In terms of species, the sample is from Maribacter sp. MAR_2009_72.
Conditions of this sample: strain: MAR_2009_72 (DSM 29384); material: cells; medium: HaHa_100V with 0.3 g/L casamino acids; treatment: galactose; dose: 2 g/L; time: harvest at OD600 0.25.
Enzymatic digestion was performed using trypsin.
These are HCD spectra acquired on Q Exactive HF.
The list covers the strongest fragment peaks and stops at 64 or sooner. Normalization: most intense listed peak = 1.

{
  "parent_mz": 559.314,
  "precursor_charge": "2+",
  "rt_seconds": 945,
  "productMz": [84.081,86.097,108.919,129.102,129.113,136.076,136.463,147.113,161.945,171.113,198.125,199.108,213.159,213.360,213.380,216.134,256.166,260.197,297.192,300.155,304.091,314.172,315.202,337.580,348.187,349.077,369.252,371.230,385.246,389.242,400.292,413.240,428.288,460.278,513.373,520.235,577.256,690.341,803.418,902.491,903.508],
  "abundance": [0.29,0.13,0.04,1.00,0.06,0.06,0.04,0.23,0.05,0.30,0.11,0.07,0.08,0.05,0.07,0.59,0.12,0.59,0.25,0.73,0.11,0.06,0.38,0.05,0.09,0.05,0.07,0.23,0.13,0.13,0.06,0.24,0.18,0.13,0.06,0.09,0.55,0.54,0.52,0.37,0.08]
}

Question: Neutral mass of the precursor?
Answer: Evaluating 2 × (m/z − 1.00728) gives 1116.613 Da.

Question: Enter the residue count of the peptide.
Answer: 11 amino acid residues.

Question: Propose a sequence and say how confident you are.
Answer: SKVILGGDNSK
How sure: 0.99

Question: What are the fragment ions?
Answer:
129.102,y1-18
216.134,b2
577.256,y6
690.341,y7
803.418,y8
315.202,b3
902.491,y9
171.113,int LG
84.081,imm K-17
297.192,b3-18
147.113,y1
428.288,b4
86.097,imm L/I
198.125,b2-18
348.187,y3
520.235,y5
213.159,int VI
199.108,b2-17
400.292,a4